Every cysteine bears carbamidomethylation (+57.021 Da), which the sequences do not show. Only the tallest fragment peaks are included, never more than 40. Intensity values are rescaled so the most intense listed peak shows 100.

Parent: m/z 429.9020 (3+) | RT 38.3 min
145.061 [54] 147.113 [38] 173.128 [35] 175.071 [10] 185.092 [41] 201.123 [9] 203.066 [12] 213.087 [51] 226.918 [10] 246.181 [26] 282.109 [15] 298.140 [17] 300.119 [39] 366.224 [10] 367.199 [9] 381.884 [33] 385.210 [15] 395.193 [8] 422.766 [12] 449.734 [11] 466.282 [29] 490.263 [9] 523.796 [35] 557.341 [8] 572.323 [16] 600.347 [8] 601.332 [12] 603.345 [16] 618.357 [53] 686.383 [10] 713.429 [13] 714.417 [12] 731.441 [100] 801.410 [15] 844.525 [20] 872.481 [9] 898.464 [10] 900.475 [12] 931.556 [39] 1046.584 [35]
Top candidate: GSPDSILSREVK
Posterior probability: 99%
Mods: none
Precursor mass error: +0.9 ppm
Bonds covered: 8 of 11
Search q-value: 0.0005
Precursor neutral mass: 1286.684 Da
Peak assignments:
| m/z | ion |
|---|---|
| 147.113 | y1 |
| 246.181 | y2 |
| 618.357 | y5 |
| 731.441 | y6 |
| 366.224 | y6++ |
| 844.525 | y7 |
| 422.766 | y7++ |
| 931.556 | y8 |
| 466.282 | y8++ |
| 1046.584 | y9 |
| 523.796 | y9++ |
| 572.323 | y10++ |
| 381.884 | y10+++ |
| 145.061 | b2 |
| 600.347 | y5-H2O |
| 601.332 | y5-NH3 |
| 713.429 | y6-H2O |
| 714.417 | y6-NH3 |
| 173.128 | internal-SI-CO |
| 175.071 | internal-DS-CO |
| 185.092 | internal-SP |
| 201.123 | internal-SI |
| 203.066 | internal-DS |
| 213.087 | internal-PD |
| 282.109 | internal-SPD-H2O |
| 300.119 | internal-SPD |

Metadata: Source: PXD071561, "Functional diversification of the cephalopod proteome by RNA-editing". The specimen is from Doryteuthis pealeii. Protease for the digest: trypsin. MS/MS on Orbitrap Exploris 480, fragmentation by HCD.